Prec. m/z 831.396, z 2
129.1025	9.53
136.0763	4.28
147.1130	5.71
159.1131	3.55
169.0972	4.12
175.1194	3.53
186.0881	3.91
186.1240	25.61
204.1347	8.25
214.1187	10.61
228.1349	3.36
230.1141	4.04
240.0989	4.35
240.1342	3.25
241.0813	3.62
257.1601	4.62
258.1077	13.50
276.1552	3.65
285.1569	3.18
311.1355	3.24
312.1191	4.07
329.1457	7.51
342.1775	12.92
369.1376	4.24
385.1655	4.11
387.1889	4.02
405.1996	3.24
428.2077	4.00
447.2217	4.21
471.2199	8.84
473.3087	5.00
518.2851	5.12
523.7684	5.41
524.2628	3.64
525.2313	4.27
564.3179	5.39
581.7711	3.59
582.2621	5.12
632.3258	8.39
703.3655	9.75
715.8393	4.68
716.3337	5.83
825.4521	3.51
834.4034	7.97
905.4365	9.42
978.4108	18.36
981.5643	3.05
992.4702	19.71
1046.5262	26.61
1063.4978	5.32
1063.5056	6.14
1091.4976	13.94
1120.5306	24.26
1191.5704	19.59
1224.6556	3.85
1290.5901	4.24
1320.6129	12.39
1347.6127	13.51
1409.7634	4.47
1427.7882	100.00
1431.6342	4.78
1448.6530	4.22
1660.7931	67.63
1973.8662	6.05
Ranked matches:
#1 NVQEAGASAMANLEEK: 0.99
Modified residues: none
Elemental formula: C67H112N20O27S
Matched intensity: 41%
Backbone bonds with an ion: 14 of 15
Protein's organism: Sordaria macrospora
Measured neutral mass: 1660.777 Da
Order not shown by the fragments: N1-V2
Fragment matches: {"129.1025": "y1-H2O", "147.1130": "y1", "186.1240": "a2", "214.1187": "b2", "230.1141": "internal ASA", "240.0989": "internal EAG-H2O", "258.1077": "internal EAG", "276.1552": "y2", "311.1355": "internal QEA-H2O", "329.1457": "internal QEA", "342.1775": "b3", "387.1889": "y3-H2O", "405.1996": "y3", "471.2199": "b4", "518.2851": "y4", "525.2313": "b5-NH3", "632.3258": "y5", "703.3655": "y6", "715.8393": "y14-H2O++", "716.3337": "y14-NH3++", "834.4034": "y7", "905.4365": "y8", "992.4702": "y9", "1063.5056": "y10", "1120.5306": "y11", "1191.5704": "y12", "1320.6129": "y13", "1431.6342": "y14-NH3"}

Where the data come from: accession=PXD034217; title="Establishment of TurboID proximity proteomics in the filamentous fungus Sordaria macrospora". Sample origin: Sordaria macrospora. Mycelium ground in liquid nitrogen, lysed, SDS-denatured; biotinylated proteins enriched on Strep-Tactin Sepharose, short SDS-PAGE, in-gel trypsin digest, C18 StageTips; nanoLC C18 50 cm, Q Exactive HF, HCD, label-free quantification (MaxQuant). Experimental condition: material: mycelium; medium: Sordaria Westergaard's medium with 50 nM biotin and 40 mg/L arginine; time: 4 days growth; treatment: biotin boost 10 µM, 30 min; extract: biotin affinity purification (Strep-Tactin). Enzyme used for proteolysis: trypsin. The peptides were measured on Q Exactive HF. Peaks come from MaxQuant's processed lists, in which most multiply charged fragments are given as 1+.